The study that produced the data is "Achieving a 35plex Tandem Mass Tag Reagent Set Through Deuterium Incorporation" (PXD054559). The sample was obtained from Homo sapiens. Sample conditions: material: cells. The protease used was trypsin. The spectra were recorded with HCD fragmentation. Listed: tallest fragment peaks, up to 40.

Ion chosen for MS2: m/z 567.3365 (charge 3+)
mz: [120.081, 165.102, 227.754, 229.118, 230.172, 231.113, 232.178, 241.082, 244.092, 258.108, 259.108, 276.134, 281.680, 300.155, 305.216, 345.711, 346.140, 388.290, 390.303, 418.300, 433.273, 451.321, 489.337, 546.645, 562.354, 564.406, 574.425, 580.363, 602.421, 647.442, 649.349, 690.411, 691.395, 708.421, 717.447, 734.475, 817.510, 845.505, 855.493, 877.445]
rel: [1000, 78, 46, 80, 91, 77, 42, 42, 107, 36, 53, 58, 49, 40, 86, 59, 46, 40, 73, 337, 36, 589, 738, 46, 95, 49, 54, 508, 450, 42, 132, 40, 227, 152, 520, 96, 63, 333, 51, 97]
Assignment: (+304.21)-LALDQFQEK(+304.21)
Probability: 99%
Other possibilities: none close
PTMs: a TMTpro tag on the N-terminus and a TMTpro tag on K9
Molecular formula: C65[13C]14H128N14[15N]4O22
Calculated monoisotopic mass: 1698.9802 Da
Explained intensity: 85%
Bonds covered: 8 of 8
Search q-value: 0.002
Protein match: Ubiquitin-like modifier-activating enzyme 6 (UBA6, A0AVT1)
Location: 330-338
Species: Homo sapiens
Peak assignments: 451.321 is y1 +K(+304.21), 580.363 is y2 +E, 708.421 is y3 +Q, 855.493 is y4 +F, 418.300 is b1 +(+304.21)-L, 489.337 is b2 +A, 602.421 is b3 +L, 717.447 is b4 +D, 845.505 is b5 +Q, 562.354 is y2-H2O, 281.680 is y2-H2O++, 690.411 is y3-H2O, 691.395 is y3-NH3, 345.711 is y3-H2O++, 390.303 is a1, 574.425 is a3, 817.510 is a5, 229.118 is internal-LD, 244.092 is internal-DQ, 258.108 is internal-QE, 276.134 is internal-QF, 300.155 is internal-ALD, 120.081 is immonium F, 305.216 is intact tag